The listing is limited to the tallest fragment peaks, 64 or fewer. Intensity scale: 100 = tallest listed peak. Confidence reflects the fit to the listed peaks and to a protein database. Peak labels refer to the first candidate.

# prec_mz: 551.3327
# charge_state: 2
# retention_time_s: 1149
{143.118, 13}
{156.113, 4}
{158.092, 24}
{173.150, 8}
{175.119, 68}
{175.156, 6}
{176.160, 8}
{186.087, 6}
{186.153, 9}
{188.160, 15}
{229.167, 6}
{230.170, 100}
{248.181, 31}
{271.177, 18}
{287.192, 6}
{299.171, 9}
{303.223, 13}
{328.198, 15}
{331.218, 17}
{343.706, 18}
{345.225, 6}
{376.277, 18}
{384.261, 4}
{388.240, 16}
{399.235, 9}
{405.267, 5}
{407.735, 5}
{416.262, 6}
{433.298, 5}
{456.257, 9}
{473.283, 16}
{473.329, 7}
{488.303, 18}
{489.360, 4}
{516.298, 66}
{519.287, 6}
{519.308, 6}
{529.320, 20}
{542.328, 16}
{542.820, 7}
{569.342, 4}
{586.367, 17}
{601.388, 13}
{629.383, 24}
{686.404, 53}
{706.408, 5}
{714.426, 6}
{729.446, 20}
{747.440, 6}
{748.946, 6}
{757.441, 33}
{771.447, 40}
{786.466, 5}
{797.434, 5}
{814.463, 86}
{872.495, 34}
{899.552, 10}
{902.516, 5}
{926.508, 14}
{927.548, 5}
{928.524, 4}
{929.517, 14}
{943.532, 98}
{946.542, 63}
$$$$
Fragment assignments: 175.119 (y1) | 345.225 (y3) | 416.262 (y4) | 586.367 (y6) | 714.426 (y7) | 388.240 (b2) | 516.298 (b3) | 686.404 (b5) | 757.441 (b6) | 814.463 (b7) | 927.548 (b8) | 158.092 (y1-NH3) | 271.177 (y2-NH3) | 328.198 (y3-NH3) | 399.235 (y4-NH3) | 569.342 (y6-NH3) | 797.434 (b7-NH3) | 488.303 (a3) | 729.446 (a6) | 786.466 (a7) | 899.552 (a8) | 542.328 (p-H2O 2+) | 542.820 (p-NH3 2+) | 299.171 (int. QGL) | 230.170 (whole tag)
Top hit: (tmt)-SAQGLAGLR
ID confidence: fair
Not ruled out: (tmt)-SAQLGAGLR, speculative
Precursor neutral mass: 1100.651 Da

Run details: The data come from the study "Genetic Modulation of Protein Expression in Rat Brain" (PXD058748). The sample analysed here came from Rattus norvegicus. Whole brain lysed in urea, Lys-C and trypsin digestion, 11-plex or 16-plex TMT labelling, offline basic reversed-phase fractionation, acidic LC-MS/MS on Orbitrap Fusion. Experimental condition: material: whole brain. Cleaved with trypsin. Acquired on Orbitrap Fusion with HCD.